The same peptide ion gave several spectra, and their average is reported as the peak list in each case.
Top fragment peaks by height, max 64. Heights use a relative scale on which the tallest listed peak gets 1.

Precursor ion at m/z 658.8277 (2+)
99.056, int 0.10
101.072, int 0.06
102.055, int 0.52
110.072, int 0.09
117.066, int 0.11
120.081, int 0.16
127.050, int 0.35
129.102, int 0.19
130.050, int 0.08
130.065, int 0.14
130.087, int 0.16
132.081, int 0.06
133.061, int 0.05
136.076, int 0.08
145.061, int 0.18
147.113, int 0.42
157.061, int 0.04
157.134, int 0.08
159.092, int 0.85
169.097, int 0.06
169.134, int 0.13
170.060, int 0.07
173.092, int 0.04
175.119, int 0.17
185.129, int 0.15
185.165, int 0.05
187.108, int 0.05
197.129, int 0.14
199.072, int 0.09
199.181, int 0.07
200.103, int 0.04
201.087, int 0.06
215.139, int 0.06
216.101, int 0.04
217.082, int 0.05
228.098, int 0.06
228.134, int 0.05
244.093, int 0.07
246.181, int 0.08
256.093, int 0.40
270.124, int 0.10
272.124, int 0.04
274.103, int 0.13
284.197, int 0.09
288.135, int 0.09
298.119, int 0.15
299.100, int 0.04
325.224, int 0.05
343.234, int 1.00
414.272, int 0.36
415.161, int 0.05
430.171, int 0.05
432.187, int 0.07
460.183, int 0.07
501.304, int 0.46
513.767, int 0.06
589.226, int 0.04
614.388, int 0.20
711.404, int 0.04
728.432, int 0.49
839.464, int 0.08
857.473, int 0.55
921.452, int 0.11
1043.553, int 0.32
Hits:
1. GSEWENLSAPVK, 0.99
Modified residues: none
Elemental formula: C58H89N15O20
Calculated mass: 1315.6408 Da
Share of listed intensity explained: 76%
Residues the ladder does not order: G1-S2
Fragment ions: 102.055 [E immonium], 117.066 [a2], 127.050 [b2-H2O], 129.102 [y1-H2O], 130.087 [y1-NH3], 145.061 [b2], 147.113 [y1], 159.092 [W immonium], 169.097 [int(AP)], 169.134 [int(PV-CO)], 197.129 [int(PV)], 199.072 [int(SE-H2O)], 216.101 [int(EN-CO)], 217.082 [int(SE)], 228.134 [int(NL)], 244.093 [int(EN)], 246.181 [y2], 256.093 [b3-H2O], 274.103 [b3], 325.224 [y3-H2O], 343.234 [y3], 414.272 [y4], 430.171 [int(WEN)], 432.187 [a4], 460.183 [b4], 501.304 [y5], 513.767 [y9-NH3++], 589.226 [b5], 614.388 [y6], 711.404 [y7-NH3], 728.432 [y7], 839.464 [y8-H2O], 857.473 [y8], 1043.553 [y9]

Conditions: This one is from Escherichia coli. Tandem mass spectra were obtained by HCD.